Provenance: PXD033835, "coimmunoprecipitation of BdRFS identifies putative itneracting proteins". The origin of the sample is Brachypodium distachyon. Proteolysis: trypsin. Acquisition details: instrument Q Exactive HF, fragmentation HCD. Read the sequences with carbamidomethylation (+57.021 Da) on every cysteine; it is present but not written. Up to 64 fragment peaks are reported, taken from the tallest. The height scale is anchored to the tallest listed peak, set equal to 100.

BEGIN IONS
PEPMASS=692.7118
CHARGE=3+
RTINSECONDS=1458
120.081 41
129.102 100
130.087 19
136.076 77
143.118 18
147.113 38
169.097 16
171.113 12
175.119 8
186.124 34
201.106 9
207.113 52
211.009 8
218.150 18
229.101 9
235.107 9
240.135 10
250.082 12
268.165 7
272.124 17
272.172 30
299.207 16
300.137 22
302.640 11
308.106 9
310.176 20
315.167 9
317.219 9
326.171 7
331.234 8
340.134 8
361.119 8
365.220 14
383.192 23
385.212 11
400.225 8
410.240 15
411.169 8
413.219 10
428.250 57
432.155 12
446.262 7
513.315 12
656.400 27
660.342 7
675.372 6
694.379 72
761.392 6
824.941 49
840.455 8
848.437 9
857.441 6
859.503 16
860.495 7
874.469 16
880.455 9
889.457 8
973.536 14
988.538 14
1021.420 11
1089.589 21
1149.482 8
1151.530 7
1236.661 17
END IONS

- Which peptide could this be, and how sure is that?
  LGKEPMALFTESGIRDLAK
ID confidence: 99%

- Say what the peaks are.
  m/z 147.113: y1 +K
m/z 218.150: y2 +A
m/z 331.234: y3 +L
m/z 446.262: y4 +D
m/z 859.503: y8
m/z 988.538: y9 +E
m/z 1089.589: y10 +T
m/z 1236.661: y11 +F
m/z 675.372: y12++ +L
m/z 824.941: y15++ +PMA
m/z 889.457: y16++ +E
m/z 171.113: b2 +LG
m/z 299.207: b3 +K
m/z 428.250: b4 +E
m/z 129.102: y1-H2O
m/z 130.087: y1-NH3
m/z 880.455: y16-H2O++
m/z 410.240: b4-H2O
m/z 143.118: a2
m/z 300.137: int PMA
m/z 315.167: int GKE
m/z 413.219: int PMAL
m/z 120.081: imm. F

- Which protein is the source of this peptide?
  Ferredoxin--nitrite reductase, chloroplastic (LOC100834109, I1IEV4), residues 88 to 106.

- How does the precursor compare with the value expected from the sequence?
  The mass error is +2.4 ppm, as the calculated m/z is 692.7101.

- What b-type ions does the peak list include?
  b2, b3 and b4.

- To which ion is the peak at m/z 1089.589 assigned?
  The m/z 1089.589 peak is y10, meaning the last 10 residues (TESGIRDLAK), charge 1+.